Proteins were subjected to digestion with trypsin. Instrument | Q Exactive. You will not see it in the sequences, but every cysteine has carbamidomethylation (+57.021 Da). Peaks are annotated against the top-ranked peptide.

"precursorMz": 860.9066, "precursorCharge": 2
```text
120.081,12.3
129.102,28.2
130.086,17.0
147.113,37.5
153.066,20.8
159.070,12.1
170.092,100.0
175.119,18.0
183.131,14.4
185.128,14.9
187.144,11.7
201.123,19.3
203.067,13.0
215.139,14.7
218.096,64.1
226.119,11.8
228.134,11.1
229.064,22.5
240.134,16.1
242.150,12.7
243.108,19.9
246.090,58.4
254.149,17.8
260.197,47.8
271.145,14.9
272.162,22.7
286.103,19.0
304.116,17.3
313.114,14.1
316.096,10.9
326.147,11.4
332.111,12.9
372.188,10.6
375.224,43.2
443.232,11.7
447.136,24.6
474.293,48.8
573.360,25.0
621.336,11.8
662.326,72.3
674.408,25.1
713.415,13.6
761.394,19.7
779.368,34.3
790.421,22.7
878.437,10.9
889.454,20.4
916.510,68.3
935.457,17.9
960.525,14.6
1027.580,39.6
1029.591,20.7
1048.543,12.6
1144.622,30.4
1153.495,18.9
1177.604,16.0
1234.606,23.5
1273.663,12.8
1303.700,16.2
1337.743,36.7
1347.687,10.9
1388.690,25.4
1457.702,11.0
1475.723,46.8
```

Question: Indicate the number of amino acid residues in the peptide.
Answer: It contains 15 residues.

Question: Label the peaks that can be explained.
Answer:
147.113 y1 +K
260.197 y2 +L
375.224 y3 +D
474.293 y4 +V
573.360 y5 +V
674.408 y6 +T
916.510 y8 +NQ
1029.591 y9 +I
1144.622 y10 +D
1273.663 y11 +E
1388.690 y12 +D
1475.723 y13 +S
246.090 b2 +NM
129.102 y1-H2O
130.086 y1-NH3
1457.702 y13-H2O
229.064 b2-NH3
316.096 b3-NH3
218.096 a2
332.111 SDE internal
447.136 SDED internal

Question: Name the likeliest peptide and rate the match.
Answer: NMSDEDINQTVVDLK
Certainty: 99%